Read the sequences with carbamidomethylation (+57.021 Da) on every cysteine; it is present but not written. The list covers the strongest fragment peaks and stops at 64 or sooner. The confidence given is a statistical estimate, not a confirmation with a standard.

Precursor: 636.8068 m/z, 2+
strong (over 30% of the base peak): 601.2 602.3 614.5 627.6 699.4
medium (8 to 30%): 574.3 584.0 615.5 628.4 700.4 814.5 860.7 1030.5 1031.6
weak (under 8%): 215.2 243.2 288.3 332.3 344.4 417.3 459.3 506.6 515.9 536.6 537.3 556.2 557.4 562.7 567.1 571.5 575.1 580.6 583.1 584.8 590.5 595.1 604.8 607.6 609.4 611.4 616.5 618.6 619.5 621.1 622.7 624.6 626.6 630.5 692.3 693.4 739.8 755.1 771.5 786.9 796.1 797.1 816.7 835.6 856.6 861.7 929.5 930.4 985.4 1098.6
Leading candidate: IETDDPGQEIR
Estimated probability: 65%
Lower-ranked matches: LETDDPGQEIR (35%)
Fragment annotation (top candidate): 215.2: a2, 243.2: b2, 288.3: y2, 417.3: y3, 459.3: b4, 556.2: b5-H2O, 574.3: b5, 575.1: b5 13C, 627.6: prec-H2O 2+, 699.4: y6, 700.4: y6 13C, 814.5: y7, 856.6: b8, 929.5: y8, 930.4: y8 13C, 985.4: b9, 1030.5: y9, 1031.6: y9 13C, 1098.6: b10

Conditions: Sample from Eubacterium limosum. Sample details: strain: ATCC 8486; material: cells; medium: defined medium with 50 mM proline betaine; treatment: growth substrate proline betaine. The peptides come from proteins digested with trypsin. Mass spectrometer: Orbitrap Fusion. The fragment scans are low resolution (about ±0.5 m/z).